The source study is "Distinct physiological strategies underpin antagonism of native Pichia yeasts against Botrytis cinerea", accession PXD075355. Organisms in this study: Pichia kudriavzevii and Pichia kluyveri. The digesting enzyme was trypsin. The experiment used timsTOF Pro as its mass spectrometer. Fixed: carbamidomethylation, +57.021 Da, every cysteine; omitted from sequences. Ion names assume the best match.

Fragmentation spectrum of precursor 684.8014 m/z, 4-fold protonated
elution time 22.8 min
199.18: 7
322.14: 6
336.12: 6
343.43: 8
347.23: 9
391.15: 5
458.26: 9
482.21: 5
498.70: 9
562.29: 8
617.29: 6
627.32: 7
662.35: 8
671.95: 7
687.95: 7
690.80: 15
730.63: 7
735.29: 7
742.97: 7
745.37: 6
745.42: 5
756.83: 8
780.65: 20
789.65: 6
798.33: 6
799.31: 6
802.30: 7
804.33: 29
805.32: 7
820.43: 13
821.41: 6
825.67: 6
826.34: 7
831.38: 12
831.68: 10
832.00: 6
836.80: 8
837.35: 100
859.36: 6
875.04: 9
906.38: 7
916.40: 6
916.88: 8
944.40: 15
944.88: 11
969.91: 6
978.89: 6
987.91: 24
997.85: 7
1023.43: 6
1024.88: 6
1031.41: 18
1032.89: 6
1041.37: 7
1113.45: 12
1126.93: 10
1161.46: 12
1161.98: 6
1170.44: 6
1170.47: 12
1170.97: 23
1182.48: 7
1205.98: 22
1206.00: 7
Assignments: y(3) at 347.23, y(5) at 662.35, y(7) at 820.43, y(17)(2+) at 944.40, y(18)(2+) at 987.91, y(19)(2+) at 1031.41, y(21)(2+) at 1170.47, y(22)(2+) at 1205.98, y(4)-H2O at 458.26, y(18)-H2O(2+) at 978.89, y(21)-H2O(2+) at 1161.46, y(21)-NH3(2+) at 1161.98, y(21)(2+) M+1 at 1170.97
Potential peptides:
  LIVADYSSGSSYVYGDNSGTWESIK plus a calcium ion in place of two protons (+37.947 Da), site not determined [40%]